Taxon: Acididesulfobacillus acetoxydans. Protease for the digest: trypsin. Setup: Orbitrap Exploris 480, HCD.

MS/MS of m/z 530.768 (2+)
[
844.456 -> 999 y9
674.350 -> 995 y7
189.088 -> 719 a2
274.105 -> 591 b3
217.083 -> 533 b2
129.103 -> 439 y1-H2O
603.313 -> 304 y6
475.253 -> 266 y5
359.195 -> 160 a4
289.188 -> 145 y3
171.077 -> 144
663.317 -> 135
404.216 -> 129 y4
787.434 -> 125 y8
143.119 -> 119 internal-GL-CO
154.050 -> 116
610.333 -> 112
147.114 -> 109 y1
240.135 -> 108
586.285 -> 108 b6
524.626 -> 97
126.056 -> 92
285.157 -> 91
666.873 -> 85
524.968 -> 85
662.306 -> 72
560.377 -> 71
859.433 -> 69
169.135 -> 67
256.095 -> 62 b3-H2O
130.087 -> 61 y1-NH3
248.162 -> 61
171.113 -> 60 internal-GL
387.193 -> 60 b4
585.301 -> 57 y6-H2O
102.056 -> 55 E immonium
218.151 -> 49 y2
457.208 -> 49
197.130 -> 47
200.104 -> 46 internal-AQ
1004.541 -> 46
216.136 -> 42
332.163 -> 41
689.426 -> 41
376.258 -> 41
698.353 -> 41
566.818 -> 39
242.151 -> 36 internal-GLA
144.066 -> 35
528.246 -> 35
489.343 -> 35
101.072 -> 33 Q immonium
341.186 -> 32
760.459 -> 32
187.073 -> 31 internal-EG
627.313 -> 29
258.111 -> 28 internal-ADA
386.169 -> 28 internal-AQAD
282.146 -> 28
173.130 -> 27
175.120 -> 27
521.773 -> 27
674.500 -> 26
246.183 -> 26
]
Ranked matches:
1) SEGLAQADAAK | high
Elemental formula: C43H73N13O18
Calculated monoisotopic mass: 1059.5197 Da
Intensity explained: 75%
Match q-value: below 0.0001
Protein's organism: Acididesulfobacillus acetoxydans
Looks chimeric with: EKISKEDAEALKTK (3+, m/z 530.63): y2 248.162, y3 376.258, y4 489.343, y5 560.377, y6 689.426, y7 760.459